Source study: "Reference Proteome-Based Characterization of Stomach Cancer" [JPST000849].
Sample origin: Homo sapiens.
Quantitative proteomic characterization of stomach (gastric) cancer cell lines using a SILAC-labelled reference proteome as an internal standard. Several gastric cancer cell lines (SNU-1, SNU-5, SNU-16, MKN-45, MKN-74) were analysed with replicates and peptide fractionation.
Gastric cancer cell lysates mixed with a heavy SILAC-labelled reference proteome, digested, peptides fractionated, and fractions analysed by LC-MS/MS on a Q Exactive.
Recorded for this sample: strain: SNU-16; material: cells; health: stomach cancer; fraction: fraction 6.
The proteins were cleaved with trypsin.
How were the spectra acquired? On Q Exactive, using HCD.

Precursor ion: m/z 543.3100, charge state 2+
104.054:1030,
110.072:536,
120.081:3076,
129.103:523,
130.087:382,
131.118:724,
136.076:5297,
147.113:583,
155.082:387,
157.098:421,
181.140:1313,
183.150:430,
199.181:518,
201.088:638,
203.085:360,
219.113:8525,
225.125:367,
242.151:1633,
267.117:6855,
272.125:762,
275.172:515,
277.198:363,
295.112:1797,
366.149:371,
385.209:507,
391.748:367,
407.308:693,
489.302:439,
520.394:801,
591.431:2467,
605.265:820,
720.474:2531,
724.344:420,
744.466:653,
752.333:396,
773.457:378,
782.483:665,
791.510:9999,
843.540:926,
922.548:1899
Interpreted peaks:
  181.140 y(1)
  407.308 y(3)
  520.394 y(4)
  591.431 y(5)
  720.474 y(6)
  791.510 y(7)
  922.548 y(8)
  295.112 b(2)
  366.149 b(3)
  277.198 y(2)-17
  267.117 a(2)
  201.088 int AE
  203.085 int MA
  272.125 int AEA
  385.209 int AEAL
  104.054 M immonium
  136.076 Y immonium
Possible sequences:
  YMAEALLLR(+6), probability 0.99
PTMs: a heavy SILAC label on R9; Chemical formula: C43[13C]6H82N12O13S; Monoisotopic mass: 1084.6046 Da; Mass error: +0.8 ppm; Matched intensity: 61%; From protein: Mitochondrial import receptor subunit TOM70 (TOMM70, O94826); Location: 327-335; Taxon: Homo sapiens; Measured neutral mass: 1084.605 Da